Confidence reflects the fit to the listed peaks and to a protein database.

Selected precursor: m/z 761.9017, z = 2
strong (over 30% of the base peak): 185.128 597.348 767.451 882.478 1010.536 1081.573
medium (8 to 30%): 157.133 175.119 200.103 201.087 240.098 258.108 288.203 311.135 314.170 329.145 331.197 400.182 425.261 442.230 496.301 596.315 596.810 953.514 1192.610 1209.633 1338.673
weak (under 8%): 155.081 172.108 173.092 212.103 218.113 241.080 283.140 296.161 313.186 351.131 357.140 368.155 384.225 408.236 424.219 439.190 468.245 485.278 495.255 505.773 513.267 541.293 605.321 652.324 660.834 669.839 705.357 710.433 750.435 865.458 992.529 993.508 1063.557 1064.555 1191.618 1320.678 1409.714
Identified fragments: 155.081 is internal-TA-H2O; 157.133 is a2; 172.108 is internal-QA-CO; 173.092 is internal-TA; 175.119 is y1; 185.128 is b2; 200.103 is internal-QA; 201.087 is internal-AE; 240.098 is internal-EQ-H2O; 258.108 is internal-EQ; 288.203 is y2; 296.161 is b3-H2O; 311.135 is internal-AEQ-H2O; 314.170 is b3; 329.145 is internal-AEQ; 384.225 is y7 2+; 400.182 is internal-AEQA; 408.236 is y3-NH3; 424.219 is b4-H2O; 425.261 is y3; 442.230 is b4; 495.255 is b5-H2O; 496.301 is y4; 505.773 is y10 2+; 513.267 is b5; 541.293 is y11 2+; 596.315 is y12-H2O 2+; 596.810 is y12-NH3 2+; 597.348 is y5; 605.321 is y12 2+; 660.834 is y13-H2O 2+; 669.839 is y13 2+; 705.357 is y14 2+; 710.433 is y6; 767.451 is y7; 865.458 is y8-NH3; 882.478 is y8; 953.514 is y9; 992.529 is y10-H2O; 993.508 is y10-NH3; 1010.536 is y10; 1063.557 is y11-H2O; 1064.555 is y11-NH3; 1081.573 is y11; 1191.618 is y12-H2O; 1192.610 is y12-NH3; 1209.633 is y12; 1338.673 is y13; 1409.714 is y14
Peptide: IAEQAGADGITAHLR
Match confidence: 0.65
Other candidates: LAEQAGADGITAHLR, probability 0.35
These differ only by I and L, which have the same mass.

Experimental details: Organisms in this study: Alteromonas macleodii and Ruegeria pomeroyi DSS-3. Conditions of this sample: strain: DSS-3; material: cells; medium: acetate. Cleaved with trypsin. Analysis was carried out on Orbitrap Fusion.